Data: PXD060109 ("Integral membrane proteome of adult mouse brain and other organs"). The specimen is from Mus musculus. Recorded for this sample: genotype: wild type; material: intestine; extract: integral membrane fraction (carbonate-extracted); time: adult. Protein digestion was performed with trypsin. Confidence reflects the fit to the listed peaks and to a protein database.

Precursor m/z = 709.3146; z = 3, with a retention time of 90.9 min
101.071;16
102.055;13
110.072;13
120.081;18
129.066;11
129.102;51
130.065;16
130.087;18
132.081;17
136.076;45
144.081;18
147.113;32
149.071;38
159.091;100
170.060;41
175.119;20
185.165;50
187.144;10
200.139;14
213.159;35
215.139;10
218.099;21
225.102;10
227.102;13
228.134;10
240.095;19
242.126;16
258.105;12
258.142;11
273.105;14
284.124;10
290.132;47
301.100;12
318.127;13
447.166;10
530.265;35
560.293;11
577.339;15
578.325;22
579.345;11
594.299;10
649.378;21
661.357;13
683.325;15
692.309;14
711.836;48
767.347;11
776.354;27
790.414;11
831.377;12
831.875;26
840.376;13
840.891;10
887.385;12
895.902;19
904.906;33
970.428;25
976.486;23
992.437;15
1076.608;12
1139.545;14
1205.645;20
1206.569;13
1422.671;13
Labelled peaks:
- y1 +K, 147.11
- y5, 661.36
- y6 +E, 790.41
- y7 +W, 976.49
- y8 +Y, 1139.55
- y10^2+ +PE, 683.33
- y11 +G, 1422.67
- y11^2+, 711.84
- y12^2+ +E, 776.35
- y13^2+ +Q, 840.38
- y14^2+ +E, 904.91
- y15^2+ +M, 970.43
- b2 +WM, 318.13
- b3 +E, 447.17
- y1-H2O, 129.10
- y1-NH3, 130.09
- y2-NH3, 258.14
- y12-H2O^2+, 767.35
- y13-H2O^2+, 831.38
- y13-NH3^2+, 831.88
- y14-H2O^2+, 895.90
- a2, 290.13
- int(PE), 227.10
- int(EGP), 284.12
- imm(Q), 101.07
- imm(E), 102.06
- imm(Y), 136.08
- imm(W), 159.09
Likeliest peptide: WMEQEGPEYWERETQK 99%
Calculated mass: 2124.9211 Da | Matched intensity: 51% | Bond coverage: 11 of 15 | Stretches of unproven order: P7-E8, R12-Q15